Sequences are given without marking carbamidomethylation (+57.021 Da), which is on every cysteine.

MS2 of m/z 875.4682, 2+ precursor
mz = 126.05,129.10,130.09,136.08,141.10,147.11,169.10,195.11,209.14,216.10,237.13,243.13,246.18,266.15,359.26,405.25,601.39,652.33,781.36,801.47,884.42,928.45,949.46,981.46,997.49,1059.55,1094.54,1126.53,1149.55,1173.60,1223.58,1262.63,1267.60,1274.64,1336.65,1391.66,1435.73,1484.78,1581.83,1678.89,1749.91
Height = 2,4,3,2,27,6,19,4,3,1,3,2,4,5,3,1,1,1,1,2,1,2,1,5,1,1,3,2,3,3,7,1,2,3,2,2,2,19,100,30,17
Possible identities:
* APPPLTNEEAELELVK (99%)
Modifications: none; Formula: C78H128N18O27; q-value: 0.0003; From protein: ADF-H domain-containing protein (NEMVEDRAFT_v1g181605, A7RT59); Protein's organism: Nematostella vectensis; Residues the ladder does not order: P4-L5, A10-E11
Annotation:
* 147.11 = y1
* 246.18 = y2
* 359.26 = y3
* 601.39 = y5
* 801.47 = y7
* 1059.55 = y9
* 1173.60 = y10
* 1274.64 = y11
* 1484.78 = y13
* 1581.83 = y14
* 1678.89 = y15
* 169.10 = b2
* 266.15 = b3
* 949.46 = b9
* 1149.55 = b11
* 1262.63 = b12
* 1391.66 = b13
* 129.10 = y1-H2O
* 130.09 = y1-NH3
* 141.10 = a2
* 1749.91 = precursor
* 195.11 = int. PP
* 216.10 = int. TN
* 243.13 = int. EL
* 405.25 = int. PPPL
* 652.33 = int. PPLTNE

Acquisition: The sample under study is from Nematostella vectensis. Enzyme used for proteolysis: trypsin. Instrument = Q Exactive. Fragment m/z values are singly charged equivalents where a charge could be assigned, and as recorded otherwise.